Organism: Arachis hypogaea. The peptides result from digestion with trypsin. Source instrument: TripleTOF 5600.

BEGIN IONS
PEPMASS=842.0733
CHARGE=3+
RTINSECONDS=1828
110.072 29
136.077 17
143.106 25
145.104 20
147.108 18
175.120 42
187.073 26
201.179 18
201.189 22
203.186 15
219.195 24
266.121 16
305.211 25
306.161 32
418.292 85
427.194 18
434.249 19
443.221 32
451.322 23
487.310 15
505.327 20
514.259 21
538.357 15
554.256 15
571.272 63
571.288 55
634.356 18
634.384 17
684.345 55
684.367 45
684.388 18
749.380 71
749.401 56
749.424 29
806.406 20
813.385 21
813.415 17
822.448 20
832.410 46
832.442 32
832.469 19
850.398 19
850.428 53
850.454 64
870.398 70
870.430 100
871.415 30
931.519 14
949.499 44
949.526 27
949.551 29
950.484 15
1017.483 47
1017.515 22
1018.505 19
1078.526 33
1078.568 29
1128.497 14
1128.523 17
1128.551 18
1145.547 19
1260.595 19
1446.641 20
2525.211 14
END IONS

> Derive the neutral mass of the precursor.
It comes to 2523.198 Da, via (m/z − 1.00728) × 3.

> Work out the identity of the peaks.
immonium H	110.072
y1	175.120
int(AD)	187.073
y2	306.161
b1	418.292
y3	443.221
b2-H2O	487.310
b2	505.327
y4	514.259
y5-NH3	554.256
y5	571.272
b3	634.384
y6	684.367
b4	749.401
y7	813.415
b5-H2O	832.442
b5	850.454
y8	870.430
b6-H2O	931.519
b6	949.526
y9	1017.483
b7	1078.568
y10-NH3	1128.523
y10	1145.547
y11	1260.595
y13	1446.641

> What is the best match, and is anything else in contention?
[iTRAQ8plex]-LSEDTVEADDQFGELGAHMR
Estimated probability: 0.99

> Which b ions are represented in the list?
b1, b2, b3, b4, b5, b6 and b7.

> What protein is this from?
DNA-directed RNA polymerase RpoA/D/Rpb3-type domain-containing protein (Ahy_A04g020182, A0A444ZJ00), residues 304 to 323; it is shared, with other genes numbering 1.

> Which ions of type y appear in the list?
y1, y2, y3, y4, y5, y6, y7, y8, y9, y10, y11 and y13.